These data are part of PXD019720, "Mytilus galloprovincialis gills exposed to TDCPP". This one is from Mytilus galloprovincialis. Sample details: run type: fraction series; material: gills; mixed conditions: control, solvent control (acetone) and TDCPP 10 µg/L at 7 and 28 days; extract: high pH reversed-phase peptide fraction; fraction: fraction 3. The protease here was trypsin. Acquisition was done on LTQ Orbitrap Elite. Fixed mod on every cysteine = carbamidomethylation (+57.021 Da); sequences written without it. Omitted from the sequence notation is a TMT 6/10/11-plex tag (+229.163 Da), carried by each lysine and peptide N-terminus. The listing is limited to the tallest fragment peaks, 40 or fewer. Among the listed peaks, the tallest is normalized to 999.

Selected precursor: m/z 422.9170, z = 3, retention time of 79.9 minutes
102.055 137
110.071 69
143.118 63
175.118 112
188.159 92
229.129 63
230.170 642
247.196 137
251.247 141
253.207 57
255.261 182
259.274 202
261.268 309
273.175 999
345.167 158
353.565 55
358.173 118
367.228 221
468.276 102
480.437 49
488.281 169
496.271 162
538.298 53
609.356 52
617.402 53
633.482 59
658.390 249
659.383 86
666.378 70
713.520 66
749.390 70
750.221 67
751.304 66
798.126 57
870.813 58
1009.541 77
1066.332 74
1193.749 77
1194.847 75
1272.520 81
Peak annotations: {"175.118": "y1", "488.281": "y4", "658.390": "y6", "367.228": "b1", "496.271": "b2", "609.356": "b3", "666.378": "b4", "229.129": "y2-NH3", "468.276": "a2", "102.055": "imm(E)", "110.071": "imm(H)", "230.170": "whole tag"}
Top candidate: HELGIEIAR (99%)
Modified residues: only the fixed ones
Elemental formula: C53[13C]4H96N15[15N]O16
Precursor mass error: -0.2 ppm
Protein: Lebercilin domain-containing protein (MGAL_10B023019, A0A8B6E9Q6)
Location: 232-240
Stretches of unproven order: E6-A8